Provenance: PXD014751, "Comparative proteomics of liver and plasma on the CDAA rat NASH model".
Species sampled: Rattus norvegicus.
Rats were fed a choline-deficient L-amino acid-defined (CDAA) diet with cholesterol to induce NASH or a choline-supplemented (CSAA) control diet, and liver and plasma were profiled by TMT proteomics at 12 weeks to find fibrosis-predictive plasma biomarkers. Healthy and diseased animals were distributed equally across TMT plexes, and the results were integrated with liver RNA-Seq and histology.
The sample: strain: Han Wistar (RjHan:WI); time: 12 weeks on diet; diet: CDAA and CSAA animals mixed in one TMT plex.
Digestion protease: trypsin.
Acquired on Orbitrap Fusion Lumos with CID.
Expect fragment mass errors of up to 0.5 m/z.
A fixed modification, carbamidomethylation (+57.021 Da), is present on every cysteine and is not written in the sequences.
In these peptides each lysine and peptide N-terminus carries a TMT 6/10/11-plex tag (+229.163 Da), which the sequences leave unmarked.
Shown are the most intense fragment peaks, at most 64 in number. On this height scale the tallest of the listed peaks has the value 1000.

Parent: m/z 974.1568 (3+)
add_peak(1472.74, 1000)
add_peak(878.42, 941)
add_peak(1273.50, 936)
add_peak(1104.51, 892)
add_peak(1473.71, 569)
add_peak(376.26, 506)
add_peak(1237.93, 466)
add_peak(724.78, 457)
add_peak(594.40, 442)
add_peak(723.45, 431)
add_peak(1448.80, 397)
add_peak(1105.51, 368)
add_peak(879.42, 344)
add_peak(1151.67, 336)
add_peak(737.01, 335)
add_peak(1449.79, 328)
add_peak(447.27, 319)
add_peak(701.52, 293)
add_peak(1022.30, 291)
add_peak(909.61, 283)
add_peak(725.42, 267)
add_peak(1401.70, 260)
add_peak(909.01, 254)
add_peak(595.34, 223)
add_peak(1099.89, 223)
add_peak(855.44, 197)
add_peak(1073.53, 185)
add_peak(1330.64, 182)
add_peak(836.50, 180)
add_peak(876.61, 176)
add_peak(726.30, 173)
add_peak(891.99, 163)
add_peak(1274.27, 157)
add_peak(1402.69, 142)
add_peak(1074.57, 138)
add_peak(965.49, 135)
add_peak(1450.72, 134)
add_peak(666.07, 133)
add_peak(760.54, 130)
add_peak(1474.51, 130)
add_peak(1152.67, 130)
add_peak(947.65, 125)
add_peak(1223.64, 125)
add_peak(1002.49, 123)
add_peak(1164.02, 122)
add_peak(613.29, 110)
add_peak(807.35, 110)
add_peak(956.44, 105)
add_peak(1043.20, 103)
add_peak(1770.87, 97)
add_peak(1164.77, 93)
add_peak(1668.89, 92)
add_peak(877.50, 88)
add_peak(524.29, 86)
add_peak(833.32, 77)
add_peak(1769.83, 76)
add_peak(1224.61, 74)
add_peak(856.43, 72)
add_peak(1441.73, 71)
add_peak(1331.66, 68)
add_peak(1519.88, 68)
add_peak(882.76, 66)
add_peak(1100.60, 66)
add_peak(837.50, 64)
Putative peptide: AFDDEAPEPEAAPSLWEIEFAK
Certainty: almost certain, 99%
Formula: C129[13C]8H200N26[15N]2O42 | Explained intensity: 76% | Cleavages seen: 13 of 21 | Taxon: Rattus norvegicus
Marked peaks:
376.26  y1
447.27  y2
594.40  y3
723.45  y4
836.50  y5
965.49  y6
1151.67  y7
1448.80  y10
1519.88  y11
760.54  y11(2+)
909.01  y14(2+)
1022.30  y16(2+)
807.35  b5
878.42  b6
1104.51  b8
1330.64  b10
1401.70  b11
701.52  b11(2+)
1472.74  b12
737.01  b12(2+)
1769.83  b15
1043.20  b17(2+)
1099.89  b18(2+)
1164.02  b19(2+)
1237.93  b20(2+)
1273.50  b21(2+)
876.61  b15-H2O(2+)
595.34  y3 13C
837.50  y5 13C
879.42  b6 13C
1105.51  b8 13C
1152.67  y7 13C
1331.66  b10 13C
1402.69  b11 13C
1449.79  y10 13C
1473.71  b12 13C
1770.87  b15 13C